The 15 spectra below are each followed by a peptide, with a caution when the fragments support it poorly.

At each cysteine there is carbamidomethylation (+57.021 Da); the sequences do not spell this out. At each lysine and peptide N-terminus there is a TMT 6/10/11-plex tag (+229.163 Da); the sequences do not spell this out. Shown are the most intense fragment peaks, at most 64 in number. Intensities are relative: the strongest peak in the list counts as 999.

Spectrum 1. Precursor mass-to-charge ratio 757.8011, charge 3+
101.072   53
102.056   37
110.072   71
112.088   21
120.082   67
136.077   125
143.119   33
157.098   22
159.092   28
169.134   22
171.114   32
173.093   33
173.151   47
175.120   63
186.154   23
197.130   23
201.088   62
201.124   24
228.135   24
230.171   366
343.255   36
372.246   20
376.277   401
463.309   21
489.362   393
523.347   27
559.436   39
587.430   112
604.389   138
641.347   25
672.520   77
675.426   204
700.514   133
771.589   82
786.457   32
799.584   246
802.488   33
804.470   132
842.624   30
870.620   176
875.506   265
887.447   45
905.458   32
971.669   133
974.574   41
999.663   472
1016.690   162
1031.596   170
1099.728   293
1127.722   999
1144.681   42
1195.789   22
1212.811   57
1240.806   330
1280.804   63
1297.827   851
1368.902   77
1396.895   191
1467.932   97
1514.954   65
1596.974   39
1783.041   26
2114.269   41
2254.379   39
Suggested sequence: KIVAEQLGVAEADIK
Conf.: very high
Next best: none found
Elemental formula: C94[13C]12H182N21[15N]3O29 | Calculated monoisotopic mass: 2270.3818 Da | Error: -0.2 ppm | Explained intensity: 86% | Species: Cupriavidus necator | Order taken from the database: none
Ion assignments: y1 (376.277), y2 (489.362), y3 (604.389), y4 (675.426), y5 (804.470), y6 (875.506), y7 (974.574), y8 (1031.596), y9 (1144.681), b1 (587.430), b2 (700.514), b3 (799.584), b4 (870.620), b5 (999.663), b6 (1127.722), b7 (1240.806), b8 (1297.827), b9 (1396.895), b10 (1467.932), b11 (1596.974), b13 (1783.041), b8-17 (1280.804), a1 (559.436), a2 (672.520), a3 (771.589), a4 (842.624), a5 (971.669), a6 (1099.728), a7 (1212.811), a9 (1368.902), int(VA-28) (143.119), int(GV) (157.098), int(VA) (171.114), int(AE-28) (173.093), int(AE) (201.088), int(GVA) (228.135), immonium Q (101.072), immonium E (102.056), intact tag (230.171)

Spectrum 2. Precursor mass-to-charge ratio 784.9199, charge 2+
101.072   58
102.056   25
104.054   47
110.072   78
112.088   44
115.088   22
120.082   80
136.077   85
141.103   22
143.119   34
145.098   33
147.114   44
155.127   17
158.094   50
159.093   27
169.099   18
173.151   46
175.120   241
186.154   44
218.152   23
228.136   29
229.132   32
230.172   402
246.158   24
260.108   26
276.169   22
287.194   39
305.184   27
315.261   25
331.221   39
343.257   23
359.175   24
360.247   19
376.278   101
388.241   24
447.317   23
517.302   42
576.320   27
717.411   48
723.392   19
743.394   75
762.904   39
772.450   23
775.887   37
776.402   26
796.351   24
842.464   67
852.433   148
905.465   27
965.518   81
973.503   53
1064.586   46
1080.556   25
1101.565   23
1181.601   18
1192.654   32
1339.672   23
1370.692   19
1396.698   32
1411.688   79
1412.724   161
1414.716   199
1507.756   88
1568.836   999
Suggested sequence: GTTSFEIVQMAR
Conf.: very high
Next best: none found
Elemental formula: C65[13C]4H114N17[15N]O21S | Calculated monoisotopic mass: 1567.8231 Da | Error: +1.4 ppm | Explained intensity: 59% | Species: Cupriavidus necator | Order taken from the database: none
Ion assignments: y1 (175.120), y2 (246.158), y6 (717.411), y9 (1080.556), y10 (1181.601), b1 (287.194), b2 (388.241), b4 (576.320), b5 (723.392), b6 (852.433), b7 (965.518), b8 (1064.586), b9 (1192.654), y1-17 (158.094), y2-17 (229.132), a2 (360.247), parent-17^2+ (776.402), parent (1568.836), int(VQM) (359.175), immonium Q (101.072), immonium E (102.056), immonium M (104.054), immonium R-17 (112.088), immonium F (120.082), intact tag (230.172)

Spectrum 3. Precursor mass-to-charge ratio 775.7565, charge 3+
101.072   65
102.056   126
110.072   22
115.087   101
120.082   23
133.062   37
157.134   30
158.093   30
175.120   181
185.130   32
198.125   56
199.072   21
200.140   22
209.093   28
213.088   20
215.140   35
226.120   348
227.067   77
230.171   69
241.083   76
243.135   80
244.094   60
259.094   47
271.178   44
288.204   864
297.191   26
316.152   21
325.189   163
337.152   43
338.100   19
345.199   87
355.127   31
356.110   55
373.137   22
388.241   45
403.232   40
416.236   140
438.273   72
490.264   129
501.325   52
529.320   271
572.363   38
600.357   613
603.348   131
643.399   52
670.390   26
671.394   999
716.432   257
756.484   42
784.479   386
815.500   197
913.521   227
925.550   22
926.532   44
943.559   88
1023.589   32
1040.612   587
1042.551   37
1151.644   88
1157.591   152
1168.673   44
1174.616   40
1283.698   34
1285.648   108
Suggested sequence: DALAALEEDQPQVLISDIR
Conf.: very high
Next best: none found
Elemental formula: C98[13C]4H170N25[15N]O35 | Calculated monoisotopic mass: 2324.2426 Da | Error: +2.2 ppm | Explained intensity: 93% | Species: Cupriavidus necator | Order taken from the database: none
Ion assignments: y1 (175.120), y2 (288.204), y3 (403.232), y4 (490.264), y5 (603.348), y6 (716.432), y7 (815.500), y8 (943.559), y9 (1040.612), y10 (1168.673), y11 (1283.698), b1 (345.199), b2 (416.236), b3 (529.320), b4 (600.357), b5 (671.394), b6 (784.479), b7 (913.521), b9 (1157.591), b10 (1285.648), y1-17 (158.093), y2-17 (271.178), y8-18 (925.550), y8-17 (926.532), y9-17 (1023.589), y10-17 (1151.644), a2 (388.241), a3 (501.325), a4 (572.363), a5 (643.399), a6 (756.484), int(AL-28) (157.134), int(AL) (185.130), int(QP-28) (198.125), int(LE-28) (215.140), int(QP) (226.120), int(EE-18) (241.083), int(LE) (243.135), int(DQ) (244.094), int(EE) (259.094), int(ISD) (316.152), int(PQV) (325.189), int(EDQ-18) (355.127), int(EDQ) (373.137), int(PQVL) (438.273), immonium Q (101.072), immonium E (102.056), intact tag (230.171)

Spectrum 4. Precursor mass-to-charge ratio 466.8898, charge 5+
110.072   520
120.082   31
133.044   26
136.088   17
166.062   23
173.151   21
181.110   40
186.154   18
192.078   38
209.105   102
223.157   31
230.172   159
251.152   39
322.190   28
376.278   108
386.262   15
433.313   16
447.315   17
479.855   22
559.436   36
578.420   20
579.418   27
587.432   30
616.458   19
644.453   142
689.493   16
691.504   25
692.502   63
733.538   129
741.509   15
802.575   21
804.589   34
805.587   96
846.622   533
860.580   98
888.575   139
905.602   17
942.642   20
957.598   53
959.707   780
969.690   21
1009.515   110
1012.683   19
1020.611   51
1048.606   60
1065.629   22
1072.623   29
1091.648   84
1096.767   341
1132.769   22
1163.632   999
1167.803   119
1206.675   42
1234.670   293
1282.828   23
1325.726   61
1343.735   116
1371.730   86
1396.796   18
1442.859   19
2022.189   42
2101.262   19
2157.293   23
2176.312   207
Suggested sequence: KGPFCDAHLLKK
Conf.: very high
Next best: none found
Elemental formula: C96[13C]16H184N22[15N]4O24S | Calculated monoisotopic mass: 2329.4116 Da | Error: +0.4 ppm | Explained intensity: 80% | Species: Cupriavidus necator | Order taken from the database: none
Ion assignments: y1 (376.278), y2 (733.538), y3 (846.622), y4 (959.707), y5 (1096.767), y6 (1167.803), y7 (1282.828), y8 (1442.859), b1 (587.432), b2 (644.453), b3 (741.509), b4 (888.575), b5 (1048.606), b6 (1163.632), b7 (1234.670), b8 (1371.730), a1 (559.436), a2 (616.458), a4 (860.580), a5 (1020.611), a7 (1206.675), a8 (1343.735), int(AH-28) (181.110), int(AH) (209.105), int(HL-28) (223.157), int(HL) (251.152), int(AHL) (322.190), immonium H (110.072), immonium F (120.082), immonium C(cam) (133.044), intact tag (230.172)

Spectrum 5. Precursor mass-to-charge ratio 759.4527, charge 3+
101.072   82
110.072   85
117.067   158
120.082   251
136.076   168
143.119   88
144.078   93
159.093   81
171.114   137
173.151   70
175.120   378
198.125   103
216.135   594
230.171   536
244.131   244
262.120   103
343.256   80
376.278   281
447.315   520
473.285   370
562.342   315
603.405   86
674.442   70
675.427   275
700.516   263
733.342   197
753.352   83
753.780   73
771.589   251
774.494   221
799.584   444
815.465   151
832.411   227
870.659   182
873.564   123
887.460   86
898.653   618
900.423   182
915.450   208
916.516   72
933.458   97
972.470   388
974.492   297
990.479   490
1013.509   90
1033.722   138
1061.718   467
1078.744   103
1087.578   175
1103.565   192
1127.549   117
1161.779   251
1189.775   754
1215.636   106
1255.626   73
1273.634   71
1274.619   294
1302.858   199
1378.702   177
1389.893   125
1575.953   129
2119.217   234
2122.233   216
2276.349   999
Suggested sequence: IKVVYQLSEGIDQAVR
Conf.: very high
Next best: none found
Elemental formula: C97[13C]8H176N24[15N]2O29 | Calculated monoisotopic mass: 2275.3306 Da | Error: +2.5 ppm | Explained intensity: 50% | Species: Cupriavidus necator | Order taken from the database: E9-G10, I11-D12, Q13-V15
Ion assignments: y1 (175.120), y4 (473.285), y8 (887.460), y9 (974.492), y10 (1087.578), y11 (1215.636), y12 (1378.702), b1 (343.256), b2 (700.516), b3 (799.584), b4 (898.653), b5 (1061.718), b6 (1189.775), b7 (1302.858), b8 (1389.893), b10 (1575.953), a3 (771.589), a4 (870.659), a5 (1033.722), a6 (1161.779), parent-17^3+ (753.780), parent (2276.349), immonium Q (101.072), immonium Y (136.076), intact tag (230.171)

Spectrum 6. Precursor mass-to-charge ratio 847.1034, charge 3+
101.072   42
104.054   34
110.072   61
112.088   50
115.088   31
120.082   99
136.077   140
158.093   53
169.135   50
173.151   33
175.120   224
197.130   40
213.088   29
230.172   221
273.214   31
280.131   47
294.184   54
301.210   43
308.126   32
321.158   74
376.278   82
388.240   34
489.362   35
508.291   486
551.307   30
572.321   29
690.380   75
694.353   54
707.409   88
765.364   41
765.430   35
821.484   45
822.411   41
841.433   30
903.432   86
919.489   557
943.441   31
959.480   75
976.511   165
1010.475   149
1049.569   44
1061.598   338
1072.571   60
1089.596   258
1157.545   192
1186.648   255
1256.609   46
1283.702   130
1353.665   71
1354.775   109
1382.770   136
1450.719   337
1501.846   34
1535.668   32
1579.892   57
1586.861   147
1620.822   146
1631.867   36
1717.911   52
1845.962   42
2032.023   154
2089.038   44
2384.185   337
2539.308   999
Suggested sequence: ASYRPDGLPPVFGMQADGLYR
Conf.: very high
Next best: none found
Elemental formula: C112[13C]4H176N29[15N]O32S | Calculated monoisotopic mass: 2538.2892 Da | Error: -0.3 ppm | Explained intensity: 86% | Species: Cupriavidus necator | Order taken from the database: P5-D6, A16-D17, L19-Y20
Ion assignments: y1 (175.120), y4 (508.291), y6 (694.353), y7 (822.411), y9 (1010.475), y10 (1157.545), y11 (1256.609), y12 (1353.665), y13 (1450.719), y15 (1620.822), b1 (301.210), b2 (388.240), b3 (551.307), b4 (707.409), b6 (919.489), b7 (976.511), b8 (1089.596), b9 (1186.648), b10 (1283.702), b11 (1382.770), b12^2+ (765.430), b13 (1586.861), b14 (1717.911), b15 (1845.962), b17 (2032.023), b18 (2089.038), y1-17 (158.093), y2-17 (321.158), b4-17 (690.380), b7-17 (959.480), b8-17 (1072.571), a1 (273.214), a8 (1061.598), a11 (1354.775), parent-17^3+ (841.433), parent (2539.308), int(PV-28) (169.135), int(PV) (197.130), int(PD) (213.088), int(PPV) (294.184), immonium Q (101.072), immonium M (104.054), immonium R-17 (112.088), immonium F (120.082), immonium Y (136.077), intact tag (230.172)

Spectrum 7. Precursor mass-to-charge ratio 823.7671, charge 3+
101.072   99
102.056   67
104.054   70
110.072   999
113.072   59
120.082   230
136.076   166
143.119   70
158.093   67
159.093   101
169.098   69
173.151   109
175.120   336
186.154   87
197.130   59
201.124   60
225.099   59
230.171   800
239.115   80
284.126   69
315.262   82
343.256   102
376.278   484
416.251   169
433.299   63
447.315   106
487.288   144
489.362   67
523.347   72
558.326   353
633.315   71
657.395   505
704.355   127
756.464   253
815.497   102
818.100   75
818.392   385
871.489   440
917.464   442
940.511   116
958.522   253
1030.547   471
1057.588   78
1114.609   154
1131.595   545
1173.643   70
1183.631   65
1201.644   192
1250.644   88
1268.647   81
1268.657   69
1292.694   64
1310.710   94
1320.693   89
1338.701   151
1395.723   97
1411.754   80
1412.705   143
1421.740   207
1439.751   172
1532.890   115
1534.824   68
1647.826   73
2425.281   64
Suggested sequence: WAAVVDSVGSHTLVNACAQVR
Conf.: very high
Next best: none found
Elemental formula: C104[13C]4H174N31[15N]O32S | Calculated monoisotopic mass: 2468.2797 Da | Error: -0.1 ppm | Explained intensity: 76% | Species: Cupriavidus necator | Order taken from the database: C17-V20
Ion assignments: y1 (175.120), y5 (633.315), y6 (704.355), y7 (818.392), y8 (917.464), y9 (1030.547), y10 (1131.595), y11 (1268.657), y13 (1412.705), b1 (416.251), b2 (487.288), b3 (558.326), b4 (657.395), b5 (756.464), b6 (871.489), b7 (958.522), b8 (1057.588), b9 (1114.609), b10 (1201.644), b11 (1338.701), b12 (1439.751), y1-17 (158.093), y11-18 (1250.644), b7-18 (940.511), b10-18 (1183.631), b11-18 (1320.693), b12-18 (1421.740), b13-18 (1534.824), a10 (1173.643), a11 (1310.710), a12 (1411.754), parent-17^3+ (818.100), int(SH) (225.099), int(HT) (239.115), immonium Q (101.072), immonium H (110.072), immonium W (159.093), intact tag (230.171)

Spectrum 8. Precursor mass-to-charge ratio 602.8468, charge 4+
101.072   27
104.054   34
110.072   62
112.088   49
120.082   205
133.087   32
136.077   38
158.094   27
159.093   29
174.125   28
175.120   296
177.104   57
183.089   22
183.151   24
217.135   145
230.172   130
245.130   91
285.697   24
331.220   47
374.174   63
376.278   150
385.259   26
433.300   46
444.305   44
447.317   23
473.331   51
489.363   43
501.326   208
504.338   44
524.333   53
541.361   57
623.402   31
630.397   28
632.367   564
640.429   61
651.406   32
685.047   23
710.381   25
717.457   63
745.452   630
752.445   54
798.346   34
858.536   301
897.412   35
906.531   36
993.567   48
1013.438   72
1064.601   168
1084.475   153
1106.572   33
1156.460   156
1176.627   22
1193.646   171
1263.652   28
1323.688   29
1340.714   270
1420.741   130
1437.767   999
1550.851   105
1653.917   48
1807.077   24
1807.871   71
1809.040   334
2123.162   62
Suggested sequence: TLGMLLLPFEASHEVPLRR
Conf.: very high
Next best: none found
Elemental formula: C107[13C]4H183N28[15N]O28S | Calculated monoisotopic mass: 2407.3613 Da | Error: -1.3 ppm | Explained intensity: 75% | Species: Cupriavidus necator | Order taken from the database: H13-E14, P16-R18
Ion assignments: y1 (175.120), y4 (541.361), y5 (640.429), y7 (906.531), y8 (993.567), y9 (1064.601), y10 (1193.646), y11 (1340.714), y12 (1437.767), y13 (1550.851), b1 (331.220), b2 (444.305), b3 (501.326), b4 (632.367), b5 (745.452), b6 (858.536), y1-17 (158.094), y4-17 (524.333), y5-17 (623.402), y6-17 (752.445), y10-17 (1176.627), y11-17 (1323.688), y12-17 (1420.741), y12-18^2+ (710.381), a3 (473.331), a5 (717.457), int(PF-28) (217.135), int(PF) (245.130), int(PFE) (374.174), immonium M (104.054), immonium H (110.072), immonium R-17 (112.088), immonium F (120.082), intact tag (230.172)

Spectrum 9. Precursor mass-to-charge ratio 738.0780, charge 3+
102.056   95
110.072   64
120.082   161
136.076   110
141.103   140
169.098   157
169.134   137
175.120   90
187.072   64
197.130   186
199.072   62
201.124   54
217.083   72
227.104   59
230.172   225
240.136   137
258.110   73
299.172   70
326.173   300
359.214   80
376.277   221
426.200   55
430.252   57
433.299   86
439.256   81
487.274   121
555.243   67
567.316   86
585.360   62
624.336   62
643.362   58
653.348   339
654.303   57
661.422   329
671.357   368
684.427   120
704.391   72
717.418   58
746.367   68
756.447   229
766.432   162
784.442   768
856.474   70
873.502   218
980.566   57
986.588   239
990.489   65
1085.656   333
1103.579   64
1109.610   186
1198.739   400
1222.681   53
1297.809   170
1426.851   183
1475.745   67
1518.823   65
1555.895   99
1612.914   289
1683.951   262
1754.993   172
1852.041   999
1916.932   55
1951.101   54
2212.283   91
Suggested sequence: LQNVPLTDPEVIAAFAER
Conf.: low
Next best: none found
Ion assignments: y1 (175.120), b3 (585.360), b4 (684.427), immonium E (102.056), immonium F (120.082), intact tag (230.172)

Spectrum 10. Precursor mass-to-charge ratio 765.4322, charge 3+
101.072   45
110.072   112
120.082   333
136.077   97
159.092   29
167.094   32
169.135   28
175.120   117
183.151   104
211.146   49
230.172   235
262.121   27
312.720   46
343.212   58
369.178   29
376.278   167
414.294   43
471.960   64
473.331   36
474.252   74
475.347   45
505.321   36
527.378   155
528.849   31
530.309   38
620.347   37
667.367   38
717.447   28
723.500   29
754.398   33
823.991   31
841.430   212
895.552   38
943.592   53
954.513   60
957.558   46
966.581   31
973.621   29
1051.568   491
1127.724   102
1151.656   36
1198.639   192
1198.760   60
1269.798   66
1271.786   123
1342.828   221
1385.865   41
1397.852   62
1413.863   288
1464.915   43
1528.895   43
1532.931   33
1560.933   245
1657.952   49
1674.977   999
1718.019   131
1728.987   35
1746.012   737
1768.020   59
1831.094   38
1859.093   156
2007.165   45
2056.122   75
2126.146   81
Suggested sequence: IALPVGDAQGGEGTLLVMPAR
Conf.: high
Next best: none found
Elemental formula: C98[13C]4H173N26[15N]O30S | Calculated monoisotopic mass: 2293.2667 Da | Error: +3.5 ppm | Explained intensity: 13% | Species: Cupriavidus necator | Order taken from the database: I1-A2, P4-V5, G6-D7, Q9-G10, G11-E12, G13-V17, P19-A20
Ion assignments: y1 (175.120), y3 (343.212), y4 (474.252), y9 (957.558), b2 (414.294), b3 (527.378), b5 (723.500), b7 (895.552), b8 (966.581), b10 (1151.656), immonium Q (101.072), intact tag (230.172)

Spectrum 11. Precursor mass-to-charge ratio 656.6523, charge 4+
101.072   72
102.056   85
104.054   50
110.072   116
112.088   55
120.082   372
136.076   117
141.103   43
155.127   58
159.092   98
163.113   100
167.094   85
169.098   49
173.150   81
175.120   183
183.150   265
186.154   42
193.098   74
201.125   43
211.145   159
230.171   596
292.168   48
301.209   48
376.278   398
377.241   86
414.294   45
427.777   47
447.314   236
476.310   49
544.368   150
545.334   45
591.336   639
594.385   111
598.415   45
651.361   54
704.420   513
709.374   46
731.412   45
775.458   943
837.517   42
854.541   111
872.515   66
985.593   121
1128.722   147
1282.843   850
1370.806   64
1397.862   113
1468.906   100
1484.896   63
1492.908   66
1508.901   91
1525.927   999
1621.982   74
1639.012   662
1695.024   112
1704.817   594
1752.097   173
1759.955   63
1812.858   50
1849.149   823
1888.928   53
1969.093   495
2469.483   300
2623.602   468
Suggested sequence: FVDLAPLIGADAKPGRPAK
Conf.: very high
Next best: none found
Elemental formula: C113[13C]12H206N27[15N]3O30 | Calculated monoisotopic mass: 2622.5830 Da | Error: -1.1 ppm | Explained intensity: 72% | Species: Cupriavidus necator | Order taken from the database: A12-K13, P14-R16
Ion assignments: y1 (376.278), y2 (447.314), y3 (544.368), y6 (854.541), y6^2+ (427.777), y8 (1282.843), y9 (1397.862), y10 (1468.906), y11 (1525.927), y12 (1639.012), y13 (1752.097), y14 (1849.149), b1 (377.241), b2 (476.310), b3 (591.336), b4 (704.420), b5 (775.458), b6 (872.515), b7 (985.593), y6-17 (837.517), y11-17 (1508.901), y12-17 (1621.982), parent (2623.602), int(AP-28) (141.103), int(AP) (169.098), int(PL-28) (183.150), int(PL) (211.145), immonium R-17 (112.088), immonium F (120.082), intact tag (230.171)

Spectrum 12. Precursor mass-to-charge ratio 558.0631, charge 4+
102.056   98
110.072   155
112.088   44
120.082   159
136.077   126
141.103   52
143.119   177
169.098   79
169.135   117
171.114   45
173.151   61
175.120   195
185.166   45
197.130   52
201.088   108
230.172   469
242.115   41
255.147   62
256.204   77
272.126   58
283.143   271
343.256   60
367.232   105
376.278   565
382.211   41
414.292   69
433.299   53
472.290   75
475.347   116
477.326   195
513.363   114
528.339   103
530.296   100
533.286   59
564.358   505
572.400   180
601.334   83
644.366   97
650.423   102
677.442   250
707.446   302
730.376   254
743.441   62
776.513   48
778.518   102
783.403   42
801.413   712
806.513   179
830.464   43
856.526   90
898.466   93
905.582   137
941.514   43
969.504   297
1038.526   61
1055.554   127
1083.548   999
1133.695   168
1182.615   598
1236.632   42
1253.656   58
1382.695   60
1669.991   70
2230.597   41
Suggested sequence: HYAEAPANVAEAVISTK
Conf.: very high
Next best: none found
Elemental formula: C94[13C]8H163N23[15N]2O30 | Calculated monoisotopic mass: 2228.2207 Da | Error: +1.2 ppm | Explained intensity: 69% | Species: Cupriavidus necator | Order taken from the database: none
Ion assignments: y1 (376.278), y2 (477.326), y3 (564.358), y4 (677.442), y5 (776.513), b1 (367.232), b2 (530.296), b3 (601.334), b4 (730.376), b5 (801.413), b6 (898.466), b7 (969.504), b8 (1083.548), b9 (1182.615), b10 (1253.656), b11 (1382.695), b5-18 (783.403), b10-17 (1236.632), a7 (941.514), a8 (1055.554), int(AP-28) (141.103), int(VA-28) (143.119), int(AP) (169.098), int(VA) (171.114), int(AE) (201.088), int(AEA) (272.126), int(PAN) (283.143), int(PANV) (382.211), immonium E (102.056), immonium H (110.072), immonium Y (136.077), intact tag (230.172)

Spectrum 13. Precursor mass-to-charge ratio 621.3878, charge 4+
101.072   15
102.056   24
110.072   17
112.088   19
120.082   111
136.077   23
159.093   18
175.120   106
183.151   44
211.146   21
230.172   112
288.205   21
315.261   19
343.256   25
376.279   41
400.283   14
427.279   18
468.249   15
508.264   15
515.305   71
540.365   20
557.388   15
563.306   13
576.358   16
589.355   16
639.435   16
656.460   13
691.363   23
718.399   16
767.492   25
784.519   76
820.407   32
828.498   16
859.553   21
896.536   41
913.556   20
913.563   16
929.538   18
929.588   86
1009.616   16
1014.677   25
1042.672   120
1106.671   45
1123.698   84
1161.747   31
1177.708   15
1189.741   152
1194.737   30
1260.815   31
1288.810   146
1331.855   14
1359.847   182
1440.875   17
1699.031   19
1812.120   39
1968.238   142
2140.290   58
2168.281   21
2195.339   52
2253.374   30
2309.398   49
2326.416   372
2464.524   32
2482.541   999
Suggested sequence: IGDGKIFVAPIEQVIRIR
Conf.: very high
Next best: none found
Elemental formula: C109[13C]8H198N28[15N]2O28 | Calculated monoisotopic mass: 2481.5201 Da | Error: +0.8 ppm | Explained intensity: 79% | Species: Cupriavidus necator | Order taken from the database: G2-D3, G4-K5, P10-I11, I15-R16
Ion assignments: y1 (175.120), y2 (288.205), y4 (557.388), y5 (656.460), y6 (784.519), y7 (913.556), y9 (1123.698), y10 (1194.737), y12 (1440.875), y15 (1968.238), y17 (2140.290), b1 (343.256), b3 (515.305), b5 (929.588), b6 (1042.672), b7 (1189.741), b8 (1288.810), b9 (1359.847), b12 (1699.031), b16 (2195.339), y3-17 (427.279), y4-17 (540.365), y5-17 (639.435), y6-17 (767.492), y7-17 (896.536), y8-17 (1009.616), y9-17 (1106.671), y10-17 (1177.708), y10-17^2+ (589.355), a1 (315.261), a6 (1014.677), a7 (1161.747), a8 (1260.815), a9 (1331.855), parent (2482.541), int(PI-28) (183.151), int(PI) (211.146), int(PIEQ) (468.249), immonium Q (101.072), immonium E (102.056), immonium R-17 (112.088), immonium F (120.082), intact tag (230.172)

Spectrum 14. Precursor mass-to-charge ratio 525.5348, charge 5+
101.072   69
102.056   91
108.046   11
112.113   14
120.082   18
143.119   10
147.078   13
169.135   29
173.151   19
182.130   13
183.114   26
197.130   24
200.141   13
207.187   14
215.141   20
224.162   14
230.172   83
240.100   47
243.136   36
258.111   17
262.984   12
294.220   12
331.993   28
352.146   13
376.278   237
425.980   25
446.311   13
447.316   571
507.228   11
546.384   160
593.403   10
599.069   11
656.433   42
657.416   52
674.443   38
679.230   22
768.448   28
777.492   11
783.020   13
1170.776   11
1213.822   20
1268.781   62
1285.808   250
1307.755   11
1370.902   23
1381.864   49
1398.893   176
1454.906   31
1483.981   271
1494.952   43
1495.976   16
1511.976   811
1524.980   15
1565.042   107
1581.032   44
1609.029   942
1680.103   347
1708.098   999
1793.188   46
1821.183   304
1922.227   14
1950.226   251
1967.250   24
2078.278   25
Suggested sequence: KISNIRDLLPVLEQVAK
Conf.: very high
Next best: none found
Elemental formula: C111[13C]12H214N27[15N]3O31 | Calculated monoisotopic mass: 2622.6405 Da | Error: -1.1 ppm | Explained intensity: 92% | Species: Cupriavidus necator | Order taken from the database: I2-R6
Ion assignments: y1 (376.278), y2 (447.316), y2^2+ (224.162), y3 (546.384), y4 (674.443), b1^2+ (294.220), b6 (1170.776), b7 (1285.808), b8 (1398.893), b9 (1511.976), b10 (1609.029), b11 (1708.098), b12 (1821.183), b13 (1950.226), b14 (2078.278), y4-18 (656.433), y4-17 (657.416), b7-17 (1268.781), b8-17 (1381.864), b9-17 (1494.952), a8 (1370.902), a9 (1483.981), a10 (1581.032), a11 (1680.103), a12 (1793.188), a13 (1922.227), int(PV-28) (169.135), int(PV) (197.130), int(LE-28) (215.141), int(EQ-18) (240.100), int(LE) (243.136), int(EQ) (258.111), immonium Q (101.072), immonium E (102.056), intact tag (230.172)

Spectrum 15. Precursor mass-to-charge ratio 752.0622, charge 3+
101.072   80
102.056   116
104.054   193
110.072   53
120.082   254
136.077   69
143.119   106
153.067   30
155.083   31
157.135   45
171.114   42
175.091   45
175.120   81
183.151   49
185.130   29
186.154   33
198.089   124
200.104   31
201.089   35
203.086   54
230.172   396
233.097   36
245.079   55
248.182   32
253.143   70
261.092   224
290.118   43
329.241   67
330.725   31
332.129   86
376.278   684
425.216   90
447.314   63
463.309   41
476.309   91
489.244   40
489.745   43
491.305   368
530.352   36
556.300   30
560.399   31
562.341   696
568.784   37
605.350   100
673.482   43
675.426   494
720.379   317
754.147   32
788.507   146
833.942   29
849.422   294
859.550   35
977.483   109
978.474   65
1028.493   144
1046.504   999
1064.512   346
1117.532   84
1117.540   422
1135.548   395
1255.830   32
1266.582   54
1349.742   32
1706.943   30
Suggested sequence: VFEDEQSAMEAILADK
Conf.: very high
Next best: none found
Elemental formula: C93[13C]8H162N20[15N]2O33S | Calculated monoisotopic mass: 2253.1604 Da | Error: +1.9 ppm | Explained intensity: 78% | Species: Cupriavidus necator | Order taken from the database: none
Ion assignments: y1 (376.278), y2 (491.305), y3 (562.341), y4 (675.426), y5 (788.507), y6 (859.550), b1 (329.241), b2 (476.309), b3 (605.350), b4 (720.379), b5 (849.422), b6 (977.483), b7 (1064.512), b8 (1135.548), b9 (1266.582), b7-18 (1046.504), b8-18 (1117.532), int(AI-28) (157.135), int(AM-28) (175.091), int(AI) (185.130), int(EA) (201.089), int(AM) (203.086), int(ME-28) (233.097), int(ED) (245.079), int(ME) (261.092), int(SAM) (290.118), int(AME) (332.129), immonium Q (101.072), immonium E (102.056), immonium M (104.054), immonium F (120.082), intact tag (230.172)

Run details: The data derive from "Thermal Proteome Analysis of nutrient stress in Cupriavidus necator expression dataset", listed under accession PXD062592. Sample: Cupriavidus necator H16. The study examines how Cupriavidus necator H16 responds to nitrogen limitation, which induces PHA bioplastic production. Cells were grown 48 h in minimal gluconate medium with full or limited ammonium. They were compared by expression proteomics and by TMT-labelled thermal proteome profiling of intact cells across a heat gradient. The protease used was trypsin. Instrument: Q Exactive. Fragments with a clear isotope pattern were recalculated as singly charged ions.